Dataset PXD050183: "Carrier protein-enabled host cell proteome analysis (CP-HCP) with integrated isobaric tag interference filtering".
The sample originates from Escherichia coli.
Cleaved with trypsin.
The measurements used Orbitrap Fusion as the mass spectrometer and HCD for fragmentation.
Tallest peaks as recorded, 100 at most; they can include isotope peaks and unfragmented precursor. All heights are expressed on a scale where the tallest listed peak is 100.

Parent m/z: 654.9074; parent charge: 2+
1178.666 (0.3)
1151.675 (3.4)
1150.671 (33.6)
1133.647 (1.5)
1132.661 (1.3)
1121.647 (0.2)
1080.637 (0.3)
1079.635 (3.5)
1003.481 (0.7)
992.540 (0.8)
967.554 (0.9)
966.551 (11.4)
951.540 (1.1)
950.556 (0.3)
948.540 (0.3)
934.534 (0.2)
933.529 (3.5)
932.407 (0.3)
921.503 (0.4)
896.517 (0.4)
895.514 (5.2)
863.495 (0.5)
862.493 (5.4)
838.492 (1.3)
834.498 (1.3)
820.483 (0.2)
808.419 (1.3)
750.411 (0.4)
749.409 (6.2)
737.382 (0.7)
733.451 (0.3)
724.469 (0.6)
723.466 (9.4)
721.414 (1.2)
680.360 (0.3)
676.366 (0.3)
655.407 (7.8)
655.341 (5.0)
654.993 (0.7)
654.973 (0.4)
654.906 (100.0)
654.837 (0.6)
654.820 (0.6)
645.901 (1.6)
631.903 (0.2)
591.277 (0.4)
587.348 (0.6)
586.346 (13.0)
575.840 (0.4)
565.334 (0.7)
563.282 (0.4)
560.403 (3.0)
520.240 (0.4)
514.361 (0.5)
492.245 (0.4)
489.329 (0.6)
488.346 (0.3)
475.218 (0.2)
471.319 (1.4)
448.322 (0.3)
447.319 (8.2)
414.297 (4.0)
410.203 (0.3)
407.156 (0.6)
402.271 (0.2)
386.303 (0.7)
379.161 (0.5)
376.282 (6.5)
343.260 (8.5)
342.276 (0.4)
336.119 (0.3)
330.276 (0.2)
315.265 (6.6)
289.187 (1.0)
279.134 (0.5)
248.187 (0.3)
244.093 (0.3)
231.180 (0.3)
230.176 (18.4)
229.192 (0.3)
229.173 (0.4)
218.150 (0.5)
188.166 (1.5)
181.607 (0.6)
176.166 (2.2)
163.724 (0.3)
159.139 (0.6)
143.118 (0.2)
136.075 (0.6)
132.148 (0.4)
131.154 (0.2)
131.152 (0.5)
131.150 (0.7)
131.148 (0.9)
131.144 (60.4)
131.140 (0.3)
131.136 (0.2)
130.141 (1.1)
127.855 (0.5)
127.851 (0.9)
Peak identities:
376.282  y1
447.319  y2
560.403  y3
723.466  y4
838.492  y5
895.514  y6
966.551  y7
343.260  b1
414.297  b2
471.319  b3
586.346  b4
749.409  b5
862.493  b6
933.529  b7
820.483  y5-H2O
948.540  y7-H2O
315.265  a1
386.303  a2
721.414  a5
834.498  a6
645.901  prec-H2O²⁺
654.906  prec²⁺
244.093  int(AGD)
136.075  immonium Y
130.141  reporter ion
131.136  reporter ion
131.140  reporter ion
131.144  reporter ion
131.148  reporter ion
131.150  reporter ion
131.152  reporter ion
448.322  y2 iso1
587.348  b4 iso1
724.469  y4 iso1
750.411  b5 iso1
863.495  b6 iso1
896.517  y6 iso1
934.534  b7 iso1
967.554  y7 iso1
Proposed peptides:
1) (tmt)-IAGDYIAK(tmt) - 99%
Formula: C55[13C]8H103N11[15N]2O16 | Calculated monoisotopic mass: 1307.7855 Da | Precursor error: +11.3 ppm | Matched intensity: 73% | Bonds covered: 7 of 7 | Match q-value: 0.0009 | Residues the ladder does not order: none